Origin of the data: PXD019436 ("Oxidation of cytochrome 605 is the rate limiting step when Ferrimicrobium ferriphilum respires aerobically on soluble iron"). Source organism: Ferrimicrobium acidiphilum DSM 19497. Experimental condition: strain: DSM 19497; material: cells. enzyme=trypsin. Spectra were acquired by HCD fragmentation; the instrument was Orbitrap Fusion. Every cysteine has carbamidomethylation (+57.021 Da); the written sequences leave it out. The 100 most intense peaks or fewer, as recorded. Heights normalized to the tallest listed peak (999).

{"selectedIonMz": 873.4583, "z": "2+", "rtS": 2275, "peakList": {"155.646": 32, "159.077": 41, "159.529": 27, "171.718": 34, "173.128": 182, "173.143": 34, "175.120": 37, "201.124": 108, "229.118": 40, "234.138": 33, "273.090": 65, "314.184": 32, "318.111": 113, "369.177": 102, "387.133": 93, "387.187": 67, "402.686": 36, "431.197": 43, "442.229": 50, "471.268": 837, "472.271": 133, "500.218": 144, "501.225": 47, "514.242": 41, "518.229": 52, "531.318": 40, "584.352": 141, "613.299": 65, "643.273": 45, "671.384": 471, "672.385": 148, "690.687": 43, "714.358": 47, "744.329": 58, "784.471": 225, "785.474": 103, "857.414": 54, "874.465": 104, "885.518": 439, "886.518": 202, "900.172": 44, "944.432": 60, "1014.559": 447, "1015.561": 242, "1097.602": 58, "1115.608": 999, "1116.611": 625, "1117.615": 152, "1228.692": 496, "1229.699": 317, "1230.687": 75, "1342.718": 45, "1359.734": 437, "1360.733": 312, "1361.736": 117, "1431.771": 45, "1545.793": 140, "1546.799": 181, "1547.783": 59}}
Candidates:
#1 SIN(deam)AMLTETISIPGAAR (confidence 95%)
Modified residues: deamidation on N3
Formula: C74H128N20O26S
Calculated monoisotopic mass: 1744.9029 Da
Share of listed intensity explained: 88%
Backbone bonds with an ion: 11 of 16
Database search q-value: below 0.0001
Source protein: Lipoprotein LprG (FEAC_11590, A0A0D8FUR9)
Position in protein: 89-105
Organism: Ferrimicrobium acidiphilum
Observed mass: 1744.902 Da
Residues the ladder does not order: S1-I2, N3-A4, P13-A16
Annotation: 173.128 (a2), 175.120 (y1), 201.124 (b2), 229.118 (internal-IN(deam)), 318.111 (internal-N(deam)AM), 369.177 (b4-H2O), 387.187 (b4), 431.197 (internal-IN(deam)AM), 471.268 (y5), 472.271 (y5+i), 500.218 (b5-H2O), 501.225 (b5-H2O+i), 518.229 (b5), 584.352 (y6), 613.299 (b6-H2O), 671.384 (y7), 672.385 (y7+i), 784.471 (y8), 785.474 (y8+i), 885.518 (y9), 886.518 (y9+i), 944.432 (b9-H2O), 1014.559 (y10), 1015.561 (y10+i), 1097.602 (y11-H2O), 1115.608 (y11), 1116.611 (y11+i), 1117.615 (y11+2i), 1228.692 (y12), 1229.699 (y12+i), 1342.718 (y13-NH3), 1359.734 (y13), 1360.733 (y13+i), 1361.736 (y13+2i), 1545.793 (y15), 1546.799 (y15+i)